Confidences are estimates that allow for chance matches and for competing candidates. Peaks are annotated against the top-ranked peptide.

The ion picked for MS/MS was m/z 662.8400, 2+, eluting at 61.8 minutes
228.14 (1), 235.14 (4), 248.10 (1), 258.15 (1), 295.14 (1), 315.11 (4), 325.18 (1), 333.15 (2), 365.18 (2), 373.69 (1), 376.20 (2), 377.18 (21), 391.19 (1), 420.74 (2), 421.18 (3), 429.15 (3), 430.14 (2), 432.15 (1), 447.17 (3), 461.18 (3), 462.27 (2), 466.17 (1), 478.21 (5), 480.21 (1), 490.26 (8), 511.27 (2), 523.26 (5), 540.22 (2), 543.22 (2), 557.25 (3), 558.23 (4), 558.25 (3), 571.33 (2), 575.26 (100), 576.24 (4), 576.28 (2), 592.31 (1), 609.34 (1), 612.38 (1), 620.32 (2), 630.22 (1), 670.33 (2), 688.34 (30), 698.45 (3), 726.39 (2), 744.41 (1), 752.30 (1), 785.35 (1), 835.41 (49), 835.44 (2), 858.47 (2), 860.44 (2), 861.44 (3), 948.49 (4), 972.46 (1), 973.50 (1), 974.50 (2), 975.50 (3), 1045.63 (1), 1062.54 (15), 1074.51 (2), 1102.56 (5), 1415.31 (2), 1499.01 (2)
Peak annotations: 421.18 (y(3)); 478.21 (y(4)); 575.26 (y(5)); 688.34 (y(6)); 835.41 (y(7)); 948.49 (y(8)); 1062.54 (y(9)); 377.18 (b(3)); 490.26 (b(4)); 461.18 (y(4)-NH3); 558.23 (y(5)-NH3); 523.26 (y(9)-NH3++); 235.14 (a(2)); 462.27 (a(4)); 315.11 (int. PGC(cam)); 429.15 (int. PGC(cam)N)
Top hit: YVNIFLPGC(cam)NK, 0.99
PTMs: carbamidomethylation on C9 | Formula: C61H93N15O16S | Calculated mass: 1323.6645 Da | Error: +0.7 ppm | Share of listed intensity explained: 74% | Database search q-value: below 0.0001 | Source protein: Uncharacterized protein isoform X1 (LOC106605344, A0A1S3RWS0) | Neutral mass: 1323.665 Da | Order not shown by the fragments: Y1-V2, C9-K11

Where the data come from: The proteins were cleaved with trypsin. Note that the instrument was timsTOF Pro.